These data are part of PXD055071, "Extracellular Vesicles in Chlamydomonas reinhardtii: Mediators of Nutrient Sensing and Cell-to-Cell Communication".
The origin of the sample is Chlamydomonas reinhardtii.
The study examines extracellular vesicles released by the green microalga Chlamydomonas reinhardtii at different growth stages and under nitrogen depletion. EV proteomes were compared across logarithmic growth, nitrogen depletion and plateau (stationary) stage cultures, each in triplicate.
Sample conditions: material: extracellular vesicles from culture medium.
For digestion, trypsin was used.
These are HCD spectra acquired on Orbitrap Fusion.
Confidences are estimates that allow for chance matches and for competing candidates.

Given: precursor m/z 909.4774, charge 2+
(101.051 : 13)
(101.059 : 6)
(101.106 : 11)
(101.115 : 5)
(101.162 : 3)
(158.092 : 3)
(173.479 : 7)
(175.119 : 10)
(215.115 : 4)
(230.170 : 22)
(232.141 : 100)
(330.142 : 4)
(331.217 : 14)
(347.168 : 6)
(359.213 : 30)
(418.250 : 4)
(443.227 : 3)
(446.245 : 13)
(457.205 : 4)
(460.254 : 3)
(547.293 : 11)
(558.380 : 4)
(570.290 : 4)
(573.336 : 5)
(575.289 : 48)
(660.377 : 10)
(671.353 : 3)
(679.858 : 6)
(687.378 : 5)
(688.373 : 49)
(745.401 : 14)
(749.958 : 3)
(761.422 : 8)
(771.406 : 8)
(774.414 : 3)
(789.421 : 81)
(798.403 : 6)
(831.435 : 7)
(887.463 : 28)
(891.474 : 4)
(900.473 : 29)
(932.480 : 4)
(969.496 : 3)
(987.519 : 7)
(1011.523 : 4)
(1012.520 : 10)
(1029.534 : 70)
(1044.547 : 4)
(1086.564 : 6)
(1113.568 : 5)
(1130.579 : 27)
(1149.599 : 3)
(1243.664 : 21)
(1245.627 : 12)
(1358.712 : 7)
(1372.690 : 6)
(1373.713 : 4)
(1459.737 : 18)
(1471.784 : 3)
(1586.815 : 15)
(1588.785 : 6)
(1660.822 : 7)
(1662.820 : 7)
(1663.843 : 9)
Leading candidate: (tmt)-ESELTPTGSNLLDGR
Match probability: 99%
Other contenders: nothing close
Chemical formula: C73[13C]4H129N20[15N]O29 | Theoretical neutral mass: 1816.9370 Da | Error: +1.8 ppm | Matched intensity: 80% | Backbone bonds with an ion: 14 of 14 | Protein match: peptidylprolyl isomerase (CHLRE_03g189800v5, A8IRU6) | Observed mass: 1816.940 Da | Order not fixed by the main ion series: none
Fragment matches:
175.119,y1
232.141,y2
347.168,y3
460.254,y4
573.336,y5
687.378,y6
774.414,y7
831.435,y8
932.480,y9
1029.534,y10
1130.579,y11
1243.664,y12
1459.737,y14
359.213,b1
446.245,b2
575.289,b3
688.373,b4
789.421,b5
987.519,b7
1044.547,b8
1245.627,b10
1358.712,b11
1471.784,b12
1586.815,b13
158.092,y1-NH3
215.115,y2-NH3
330.142,y3-NH3
443.227,y4-NH3
1011.523,y10-H2O
771.406,b5-H2O
1113.568,b9-H2O
331.217,a1
418.250,a2
547.293,a3
660.377,a4
761.422,a5
900.473,precursor-H2O^2
457.205,int. PTGSN
570.290,int. PTGSNL
230.170,tag ion